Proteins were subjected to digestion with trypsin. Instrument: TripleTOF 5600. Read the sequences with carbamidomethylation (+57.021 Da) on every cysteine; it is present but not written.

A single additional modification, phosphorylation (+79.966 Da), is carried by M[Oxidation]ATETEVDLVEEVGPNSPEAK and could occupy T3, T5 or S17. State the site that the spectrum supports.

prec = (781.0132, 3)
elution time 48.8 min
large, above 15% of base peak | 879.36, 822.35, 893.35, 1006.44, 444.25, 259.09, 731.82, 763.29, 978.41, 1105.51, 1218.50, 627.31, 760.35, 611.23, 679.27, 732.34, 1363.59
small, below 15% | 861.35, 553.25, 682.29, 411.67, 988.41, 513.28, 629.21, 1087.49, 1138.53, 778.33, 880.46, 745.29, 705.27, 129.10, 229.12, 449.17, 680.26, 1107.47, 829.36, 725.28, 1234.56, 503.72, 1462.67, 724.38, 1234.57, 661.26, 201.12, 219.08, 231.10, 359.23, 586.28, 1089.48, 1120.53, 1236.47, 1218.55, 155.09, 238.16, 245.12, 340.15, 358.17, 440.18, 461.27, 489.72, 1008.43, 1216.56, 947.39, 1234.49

The modification sits at S17, so the peptide is M[Oxidation]ATETEVDLVEEVGPNS[Phospho]PEAK. y7 at 822.35, y8 at 879.36 and b8 at 893.35 will fit S17 but will not fit T5. ion(s): y7 at 822.35, y8 at 879.36 and b8 at 893.35 | fits: S17 | does not fit: T3.

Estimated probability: 99%
Annotation: 201.12 [y2-NH3] | 219.08 [b2] | 259.09 [internal EE] | 411.67 [y7²⁺] | 440.18 [y8²⁺] | 444.25 [y4] | 449.17 [b4] | 489.72 [y9²⁺] | 513.28 [y5-H3PO4] | 611.23 [y5] | 627.31 [y6-H3PO4] | 661.26 [b6-H2O] | 679.27 [b6] | 725.28 [y6] | 778.33 [b7] | 822.35 [y7] | 829.36 [b8-CH4SO] | 861.35 [y8-H2O] | 879.36 [y8] | 880.46 [y9-H3PO4] | 893.35 [b8] | 988.41 [b9-H2O] | 1006.44 [b9] | 1087.49 [b10-H2O] | 1089.48 [y10-H2O] | 1105.51 [b10] | 1107.47 [y10] | 1138.53 [y11-H3PO4] | 1216.56 [b11-H2O] | 1218.50 [y11-H2O] | 1234.56 [b11] | 1363.59 [b12] | 1462.67 [b13]